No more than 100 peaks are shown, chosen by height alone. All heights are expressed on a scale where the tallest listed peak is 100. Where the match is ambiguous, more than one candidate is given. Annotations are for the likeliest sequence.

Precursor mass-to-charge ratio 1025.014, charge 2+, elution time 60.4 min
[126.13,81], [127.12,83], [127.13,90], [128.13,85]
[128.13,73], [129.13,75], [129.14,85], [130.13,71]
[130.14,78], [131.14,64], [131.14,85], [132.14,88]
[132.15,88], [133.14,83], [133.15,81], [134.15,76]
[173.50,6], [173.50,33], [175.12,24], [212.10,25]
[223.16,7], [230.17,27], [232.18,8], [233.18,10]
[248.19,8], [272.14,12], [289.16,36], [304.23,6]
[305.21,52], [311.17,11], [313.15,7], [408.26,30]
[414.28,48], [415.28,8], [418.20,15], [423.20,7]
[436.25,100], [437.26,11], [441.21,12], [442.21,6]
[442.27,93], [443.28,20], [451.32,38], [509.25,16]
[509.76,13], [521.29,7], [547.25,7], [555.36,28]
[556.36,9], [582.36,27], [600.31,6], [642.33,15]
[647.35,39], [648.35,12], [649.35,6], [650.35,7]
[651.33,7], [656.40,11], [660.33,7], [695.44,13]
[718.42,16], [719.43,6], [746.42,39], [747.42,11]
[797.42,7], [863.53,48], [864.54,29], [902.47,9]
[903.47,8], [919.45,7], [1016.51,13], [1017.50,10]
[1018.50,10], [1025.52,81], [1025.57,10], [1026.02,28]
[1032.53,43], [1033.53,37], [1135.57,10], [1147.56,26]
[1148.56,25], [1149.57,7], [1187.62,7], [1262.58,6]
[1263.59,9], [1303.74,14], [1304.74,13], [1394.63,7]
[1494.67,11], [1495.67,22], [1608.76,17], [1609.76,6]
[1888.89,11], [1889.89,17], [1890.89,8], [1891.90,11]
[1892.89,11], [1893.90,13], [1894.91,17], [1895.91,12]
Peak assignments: 442.27 b1, 127.13 tag reporter, 132.14 tag reporter, 132.15 tag reporter, 129.14 tag reporter, 128.13 tag reporter, 131.14 tag reporter, 133.14 tag reporter, 127.12 tag reporter, 126.13 tag reporter, 133.15 tag reporter, 130.14 tag reporter, 134.15 tag reporter, 129.13 tag reporter, 128.13 tag reporter, 130.13 tag reporter, 131.14 tag reporter, 305.21 intact tag, 414.28 a1, 1032.53 y9, 1033.53 y9 M+1, 289.16 y2, 555.36 b2, 1147.56 y10, 1148.56 y10 M+1, 175.12 y1, 443.28 b1 M+1, 642.33 y5-H2O, 418.20 y3, 1016.51 p-NH3^2, 272.14 y2-NH3, 656.40 b3, 1494.67 y13, 1018.50 b6 M+1, 1017.50 b6, 1263.59 y11 M+1, 556.36 b2 M+1, 902.47 b5, 903.47 b5 M+1, 415.28 a1 M+1, 547.25 y4, 919.45 y8, 660.33 y5, 1149.57 y10 M+2, 1262.58 y11, 600.31 b8-H2O^2
Best hit: (tmtpro)-HITMDDLSTALEENR 99%
Formula: C79[13C]7H142N22[15N]2O31S | Bond coverage: 12 of 14 | Protein: Branched-chain-amino-acid aminotransferase, cytosolic (Bcat1, P54690) | Position in protein: 335-349 | Species: Rattus norvegicus

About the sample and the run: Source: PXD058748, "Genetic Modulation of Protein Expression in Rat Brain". The origin of the sample is Rattus norvegicus. Sample details: material: whole brain. Proteins were proteolysed with trypsin. The fragmentation method was HCD, and the measurements were made on Orbitrap Fusion.